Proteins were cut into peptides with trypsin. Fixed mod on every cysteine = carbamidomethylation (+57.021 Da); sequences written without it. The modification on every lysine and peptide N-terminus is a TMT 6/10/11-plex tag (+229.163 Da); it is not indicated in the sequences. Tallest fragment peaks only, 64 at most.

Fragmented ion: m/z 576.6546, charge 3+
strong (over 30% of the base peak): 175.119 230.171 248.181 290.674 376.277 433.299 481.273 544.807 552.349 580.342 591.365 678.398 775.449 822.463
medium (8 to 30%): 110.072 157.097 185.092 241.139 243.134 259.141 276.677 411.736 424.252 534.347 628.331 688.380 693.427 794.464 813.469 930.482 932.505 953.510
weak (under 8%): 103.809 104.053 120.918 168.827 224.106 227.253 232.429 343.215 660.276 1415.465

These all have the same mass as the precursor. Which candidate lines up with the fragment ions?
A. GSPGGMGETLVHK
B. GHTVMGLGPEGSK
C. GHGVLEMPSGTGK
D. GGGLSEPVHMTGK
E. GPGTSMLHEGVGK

It is C, GHGVLEMPSGTGK.

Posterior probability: 0.99
Assignments:
y1 376.28
y2 433.30
y3 534.35
y4 591.37
y5 678.40
y6 775.45
b2 424.25
b3 481.27
b3++ 241.14
b4 580.34
b4++ 290.67
b5 693.43
b6 822.46
b6++ 411.74
b7 953.51
a4 552.35
int(GV) 157.10
int(PS) 185.09
int(LE) 243.13
immonium M 104.05
immonium H 110.07
tag ion 230.17